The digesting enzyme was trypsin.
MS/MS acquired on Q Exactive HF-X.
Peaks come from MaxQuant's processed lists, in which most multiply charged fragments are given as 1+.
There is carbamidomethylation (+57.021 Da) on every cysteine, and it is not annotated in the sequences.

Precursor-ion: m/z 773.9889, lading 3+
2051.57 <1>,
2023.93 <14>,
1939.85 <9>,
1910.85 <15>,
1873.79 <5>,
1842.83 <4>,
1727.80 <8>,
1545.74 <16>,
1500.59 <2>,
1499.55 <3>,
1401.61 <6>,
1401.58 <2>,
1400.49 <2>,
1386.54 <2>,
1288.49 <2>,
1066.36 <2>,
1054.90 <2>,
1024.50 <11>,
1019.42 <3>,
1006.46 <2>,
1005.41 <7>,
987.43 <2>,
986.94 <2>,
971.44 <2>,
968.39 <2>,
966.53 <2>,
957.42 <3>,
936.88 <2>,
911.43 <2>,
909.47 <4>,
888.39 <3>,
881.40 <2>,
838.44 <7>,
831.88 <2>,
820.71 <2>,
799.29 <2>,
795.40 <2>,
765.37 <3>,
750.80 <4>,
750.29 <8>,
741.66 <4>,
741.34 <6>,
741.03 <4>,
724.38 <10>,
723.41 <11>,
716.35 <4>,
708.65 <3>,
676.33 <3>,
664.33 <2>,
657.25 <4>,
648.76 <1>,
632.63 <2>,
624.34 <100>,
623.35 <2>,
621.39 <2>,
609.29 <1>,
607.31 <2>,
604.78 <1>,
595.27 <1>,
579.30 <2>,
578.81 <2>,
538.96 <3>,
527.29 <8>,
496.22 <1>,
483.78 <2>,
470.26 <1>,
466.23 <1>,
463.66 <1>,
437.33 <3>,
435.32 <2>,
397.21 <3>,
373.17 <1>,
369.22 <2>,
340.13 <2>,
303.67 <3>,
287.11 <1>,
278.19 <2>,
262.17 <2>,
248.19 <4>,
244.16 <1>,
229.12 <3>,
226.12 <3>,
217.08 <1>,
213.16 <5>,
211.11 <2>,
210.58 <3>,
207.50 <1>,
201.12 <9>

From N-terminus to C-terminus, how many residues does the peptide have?
Residue count: 20.

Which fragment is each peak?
{"369.22": "y3", "470.26": "y4", "527.29": "y5", "624.34": "y6", "723.41": "y7", "838.44": "y8", "909.47": "y9", "1024.50": "y10", "578.81": "y11++", "765.37": "y14++", "213.16": "b2", "799.29": "b13++", "607.31": "y6-NH3", "303.67": "y6-H2O++", "1727.80": "y16-H3PO4", "1842.83": "y17-H3PO4", "1005.41": "y18-H3PO4++", "397.21": "b4-H3PO4", "1066.36": "b9-H3PO4", "657.25": "b11-H3PO4++", "1499.55": "b13-H3PO4", "750.29": "b13-H3PO4++", "741.34": "precursor-H3PO4+++", "262.17": "int(EK[+4.0251])"}

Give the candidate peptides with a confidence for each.
  VLS[+79.9663]DS[+79.9663]EDEEK[+4.0251]DADVPGTSTR[+6.0201] [confident]

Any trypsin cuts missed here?
There are none.

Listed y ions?
y3, y4, y5, y6, y7, y8, y9, y10, y11 and y14.